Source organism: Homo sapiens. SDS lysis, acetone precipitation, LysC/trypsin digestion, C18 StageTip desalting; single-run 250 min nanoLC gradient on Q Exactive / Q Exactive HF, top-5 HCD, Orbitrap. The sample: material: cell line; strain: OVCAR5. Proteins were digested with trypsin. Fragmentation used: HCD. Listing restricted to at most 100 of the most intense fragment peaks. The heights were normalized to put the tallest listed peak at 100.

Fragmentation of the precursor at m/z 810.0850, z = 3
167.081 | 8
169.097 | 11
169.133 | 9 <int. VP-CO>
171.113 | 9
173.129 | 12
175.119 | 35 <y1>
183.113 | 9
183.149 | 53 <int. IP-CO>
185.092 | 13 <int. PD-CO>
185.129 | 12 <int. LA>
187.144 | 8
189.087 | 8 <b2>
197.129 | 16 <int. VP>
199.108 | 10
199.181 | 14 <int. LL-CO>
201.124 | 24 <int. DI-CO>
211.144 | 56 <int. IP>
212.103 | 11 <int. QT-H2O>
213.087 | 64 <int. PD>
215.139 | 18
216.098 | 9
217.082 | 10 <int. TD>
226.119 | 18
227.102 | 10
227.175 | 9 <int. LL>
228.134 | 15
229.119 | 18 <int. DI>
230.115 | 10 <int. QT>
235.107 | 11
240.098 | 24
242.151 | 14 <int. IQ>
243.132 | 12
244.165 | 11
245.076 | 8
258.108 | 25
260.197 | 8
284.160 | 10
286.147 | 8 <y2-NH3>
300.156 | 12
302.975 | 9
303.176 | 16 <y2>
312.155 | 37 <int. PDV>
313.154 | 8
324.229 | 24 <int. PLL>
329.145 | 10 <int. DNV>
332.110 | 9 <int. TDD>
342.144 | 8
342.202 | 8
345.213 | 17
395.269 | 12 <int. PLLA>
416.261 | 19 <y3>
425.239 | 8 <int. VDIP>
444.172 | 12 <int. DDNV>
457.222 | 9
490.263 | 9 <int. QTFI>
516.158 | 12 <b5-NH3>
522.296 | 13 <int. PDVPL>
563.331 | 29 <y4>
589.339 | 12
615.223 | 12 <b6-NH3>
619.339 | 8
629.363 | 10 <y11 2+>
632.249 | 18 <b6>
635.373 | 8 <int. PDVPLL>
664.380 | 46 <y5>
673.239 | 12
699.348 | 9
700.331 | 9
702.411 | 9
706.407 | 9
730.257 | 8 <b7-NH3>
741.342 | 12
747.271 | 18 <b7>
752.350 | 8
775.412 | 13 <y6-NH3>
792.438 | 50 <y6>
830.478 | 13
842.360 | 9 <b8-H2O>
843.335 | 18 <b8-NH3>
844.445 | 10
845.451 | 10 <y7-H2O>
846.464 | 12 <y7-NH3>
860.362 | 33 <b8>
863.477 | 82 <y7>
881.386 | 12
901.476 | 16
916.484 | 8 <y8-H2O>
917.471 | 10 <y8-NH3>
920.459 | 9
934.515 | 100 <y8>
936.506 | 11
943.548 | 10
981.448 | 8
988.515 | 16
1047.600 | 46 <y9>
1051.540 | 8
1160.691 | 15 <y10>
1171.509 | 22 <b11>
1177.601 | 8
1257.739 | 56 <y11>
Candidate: STDDNVDIPDVPLLAAQTFIQR (confidence 0.99)
Chemical formula: C106H170N28O37
Error: +2.1 ppm
Intensity explained: 70%
From protein: DENN domain-containing protein 3 (DENND3, A2RUS2)
Protein positions: 298-319
Organism: Homo sapiens
Neutral mass: 2427.233 Da
Residues whose order the peaks leave open: S1-T2, D3-V6, P9-V11